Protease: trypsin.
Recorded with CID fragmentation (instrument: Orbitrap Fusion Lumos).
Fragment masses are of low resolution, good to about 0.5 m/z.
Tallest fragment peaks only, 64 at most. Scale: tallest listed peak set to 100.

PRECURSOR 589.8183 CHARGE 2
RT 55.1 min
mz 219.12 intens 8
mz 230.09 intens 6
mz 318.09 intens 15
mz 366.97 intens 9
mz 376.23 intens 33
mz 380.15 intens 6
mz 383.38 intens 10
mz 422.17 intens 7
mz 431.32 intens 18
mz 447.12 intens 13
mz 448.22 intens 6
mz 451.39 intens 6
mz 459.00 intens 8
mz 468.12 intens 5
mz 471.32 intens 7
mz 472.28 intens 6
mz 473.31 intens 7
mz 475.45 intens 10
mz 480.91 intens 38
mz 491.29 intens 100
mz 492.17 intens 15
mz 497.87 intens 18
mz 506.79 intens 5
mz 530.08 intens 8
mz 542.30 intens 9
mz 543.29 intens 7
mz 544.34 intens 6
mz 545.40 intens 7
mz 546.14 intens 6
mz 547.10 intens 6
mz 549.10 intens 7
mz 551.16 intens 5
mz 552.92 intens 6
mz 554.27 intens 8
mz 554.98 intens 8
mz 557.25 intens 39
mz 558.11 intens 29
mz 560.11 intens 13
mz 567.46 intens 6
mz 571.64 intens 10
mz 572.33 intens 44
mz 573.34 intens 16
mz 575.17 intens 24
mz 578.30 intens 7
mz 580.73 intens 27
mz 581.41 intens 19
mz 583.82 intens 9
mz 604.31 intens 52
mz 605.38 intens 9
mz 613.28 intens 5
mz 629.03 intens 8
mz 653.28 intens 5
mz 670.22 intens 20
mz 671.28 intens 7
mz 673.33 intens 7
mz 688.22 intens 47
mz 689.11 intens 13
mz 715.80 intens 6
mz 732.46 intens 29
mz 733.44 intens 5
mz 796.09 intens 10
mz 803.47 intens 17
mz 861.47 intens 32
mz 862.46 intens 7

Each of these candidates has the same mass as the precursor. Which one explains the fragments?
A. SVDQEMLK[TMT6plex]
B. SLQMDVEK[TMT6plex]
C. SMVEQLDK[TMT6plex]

C; SMVEQLDK[TMT6plex]. Matched ions (b and y): 3 for A, 5 for B and 15 for C.

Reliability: confident, 99%
Assignments:
y1	376.23
y2	491.29
y3	604.31
y4	732.46
y4 2+	366.97
y5	861.47
y5 2+	431.32
y6 2+	480.91
b2	219.12
b3	318.09
b4	447.12
b5	575.17
b6	688.22
y2-H2O	473.31
b5-H2O	557.25
b6-H2O	670.22
parent-H2O 2+	580.73
y2 M+1	492.17
y3 M+1	605.38
b6 M+1	689.11
y4 M+1	733.44
y5 M+1	862.46